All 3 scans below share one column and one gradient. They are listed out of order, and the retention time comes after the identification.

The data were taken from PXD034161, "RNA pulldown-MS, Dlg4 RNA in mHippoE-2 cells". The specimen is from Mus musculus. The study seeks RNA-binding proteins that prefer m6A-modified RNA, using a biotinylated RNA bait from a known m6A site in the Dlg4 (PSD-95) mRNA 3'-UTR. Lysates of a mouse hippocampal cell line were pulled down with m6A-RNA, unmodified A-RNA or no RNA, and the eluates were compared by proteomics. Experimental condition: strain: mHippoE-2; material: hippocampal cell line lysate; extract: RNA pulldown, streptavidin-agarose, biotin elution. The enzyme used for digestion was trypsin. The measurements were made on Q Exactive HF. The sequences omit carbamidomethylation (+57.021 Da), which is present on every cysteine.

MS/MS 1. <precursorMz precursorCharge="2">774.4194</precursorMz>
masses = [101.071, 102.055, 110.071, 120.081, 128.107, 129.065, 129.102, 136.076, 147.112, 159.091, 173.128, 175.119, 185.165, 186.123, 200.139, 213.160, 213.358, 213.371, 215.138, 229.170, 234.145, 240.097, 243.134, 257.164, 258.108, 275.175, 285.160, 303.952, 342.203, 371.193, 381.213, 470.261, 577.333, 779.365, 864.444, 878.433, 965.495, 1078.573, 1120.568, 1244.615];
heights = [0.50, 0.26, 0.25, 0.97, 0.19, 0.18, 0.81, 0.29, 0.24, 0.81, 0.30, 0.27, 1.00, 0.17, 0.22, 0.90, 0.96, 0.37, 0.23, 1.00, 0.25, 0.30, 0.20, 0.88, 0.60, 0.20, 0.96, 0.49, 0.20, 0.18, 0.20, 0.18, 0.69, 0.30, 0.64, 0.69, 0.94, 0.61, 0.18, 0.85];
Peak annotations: y1 +K (147.11), y2 +S (234.15), y3 +F (381.21), y5 +PV (577.33), y8 +GQ(deam)T (864.44), y9 +T (965.50), y10 +L (1078.57), b2 +VL (213.16), b3 +E (342.20), b4 +Q (470.26), y1-18 (129.10), a2 (185.17), int LEQ (371.19), immonium Q (101.07), immonium E (102.06), immonium F (120.08)
Best match: VLEQLTGQ(deam)TPVFSK
Estimated confidence: 95%
RT (min): 67.3

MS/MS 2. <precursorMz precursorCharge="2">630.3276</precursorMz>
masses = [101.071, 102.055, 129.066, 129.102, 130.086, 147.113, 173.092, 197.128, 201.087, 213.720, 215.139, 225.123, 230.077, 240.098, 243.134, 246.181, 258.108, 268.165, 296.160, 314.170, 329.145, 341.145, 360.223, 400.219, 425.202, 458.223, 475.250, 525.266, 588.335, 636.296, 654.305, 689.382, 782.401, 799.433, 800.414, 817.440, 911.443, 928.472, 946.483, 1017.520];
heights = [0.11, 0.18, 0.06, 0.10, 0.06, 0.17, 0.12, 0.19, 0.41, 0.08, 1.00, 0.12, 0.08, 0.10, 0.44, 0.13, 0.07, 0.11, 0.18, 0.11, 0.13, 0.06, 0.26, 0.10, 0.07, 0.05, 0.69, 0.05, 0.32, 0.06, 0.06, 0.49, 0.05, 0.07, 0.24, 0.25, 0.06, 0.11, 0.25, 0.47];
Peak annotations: y1 +K (147.11), y2 +V (246.18), y3 +N (360.22), y4 +N(deam) (475.25), y5 +L (588.34), y6 +T (689.38), y7 +Q (817.44), y8 +E (946.48), y9 +A (1017.52), b2 +EL (243.13), b3 +A (314.17), y1-18 (129.10), y1-17 (130.09), y4-17 (458.22), y7-18 (799.43), y7-17 (800.41), y7-18(2+) (400.22), y8-18 (928.47), b2-18 (225.12), b3-18 (296.16), b4-18 (425.20), b6-18 (654.31), a1 (102.06), a2 (215.14), int AE-28 (173.09), int AE (201.09), int N(deam)N (230.08), int EQ-18 (240.10), int EQ (258.11), int AEQ (329.15), immonium Q (101.07)
Best match: ELAEQTLN(deam)NVK
Estimated confidence: 90%
Also possible: ELAEQTLNN(deam)VK - 5%
The fragments leave the site open.
RT (min): 42.2

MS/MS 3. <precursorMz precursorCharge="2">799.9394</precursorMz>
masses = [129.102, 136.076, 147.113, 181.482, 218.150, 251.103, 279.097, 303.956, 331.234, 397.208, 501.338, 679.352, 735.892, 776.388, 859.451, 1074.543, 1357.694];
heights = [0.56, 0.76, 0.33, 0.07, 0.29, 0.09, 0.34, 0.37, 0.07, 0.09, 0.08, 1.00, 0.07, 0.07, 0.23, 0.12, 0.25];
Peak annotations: y1 +K (147.11), y2 +A (218.15), y3 +L (331.23), y5 +VA (501.34), y9 (859.45), y11 +SQ (1074.54), y14 +PSV (1357.69), y14(2+) (679.35), y15(2+) +L (735.89), y1-18 (129.10)
Best match: KLPSVSQGAN(deam)DVALAK
Estimated confidence: 90%
RT (min): 49.8